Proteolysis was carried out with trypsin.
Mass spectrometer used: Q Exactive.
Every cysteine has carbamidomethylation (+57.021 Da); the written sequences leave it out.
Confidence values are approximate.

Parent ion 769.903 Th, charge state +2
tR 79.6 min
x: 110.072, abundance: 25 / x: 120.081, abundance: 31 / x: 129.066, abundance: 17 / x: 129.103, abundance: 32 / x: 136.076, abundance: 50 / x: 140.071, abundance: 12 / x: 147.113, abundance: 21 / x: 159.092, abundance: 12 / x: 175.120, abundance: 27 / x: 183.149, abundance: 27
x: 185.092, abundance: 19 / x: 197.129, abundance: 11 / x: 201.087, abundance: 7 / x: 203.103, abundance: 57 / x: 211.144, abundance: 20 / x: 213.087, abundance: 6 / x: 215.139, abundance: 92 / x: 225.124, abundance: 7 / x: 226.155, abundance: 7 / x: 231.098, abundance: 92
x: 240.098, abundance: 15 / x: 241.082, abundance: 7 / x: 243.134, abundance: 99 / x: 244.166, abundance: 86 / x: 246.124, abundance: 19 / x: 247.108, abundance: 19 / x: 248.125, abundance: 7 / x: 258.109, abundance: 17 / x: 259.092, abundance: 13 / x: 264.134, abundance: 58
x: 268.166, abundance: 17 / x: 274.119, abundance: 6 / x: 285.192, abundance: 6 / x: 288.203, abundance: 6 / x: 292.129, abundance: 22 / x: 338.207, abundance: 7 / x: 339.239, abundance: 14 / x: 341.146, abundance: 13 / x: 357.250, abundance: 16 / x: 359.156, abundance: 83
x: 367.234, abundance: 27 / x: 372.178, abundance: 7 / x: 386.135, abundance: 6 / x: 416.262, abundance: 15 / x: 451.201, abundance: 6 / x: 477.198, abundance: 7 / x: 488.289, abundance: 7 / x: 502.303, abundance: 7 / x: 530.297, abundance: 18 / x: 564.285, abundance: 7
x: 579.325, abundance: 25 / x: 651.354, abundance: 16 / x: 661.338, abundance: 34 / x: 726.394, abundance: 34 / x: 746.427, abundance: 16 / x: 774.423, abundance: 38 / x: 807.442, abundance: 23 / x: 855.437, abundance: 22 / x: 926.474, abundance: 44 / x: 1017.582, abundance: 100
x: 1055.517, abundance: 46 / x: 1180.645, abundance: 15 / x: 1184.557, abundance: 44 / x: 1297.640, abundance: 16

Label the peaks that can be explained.
y1-H2O: 129.103
imm Y: 136.076
y1: 147.113
a2: 203.103
b2-H2O: 213.087
y2-H2O: 226.155
b2: 231.098
y2: 244.166
int(PIG): 268.166
y3-H2O: 339.239
b3-H2O: 341.146
y3: 357.250
b3: 359.156
int(PIGV): 367.234
int(GVYM): 451.201
y4: 488.289
int(PIGVY): 530.297
y5: 651.354
int(PIGVYM): 661.338
y7: 807.442
y9: 1017.582
y10: 1180.645

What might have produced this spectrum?
TEQYPIGVYMLPK
Probability correct: 0.99

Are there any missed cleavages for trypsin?
No site was missed.

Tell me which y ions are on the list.
y1, y2, y3, y4, y5, y7, y9 and y10.

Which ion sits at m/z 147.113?
The ion y1 gives the peak at m/z 147.113; it corresponds to the last residue (K), charge 1+.

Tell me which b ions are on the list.
b2 and b3.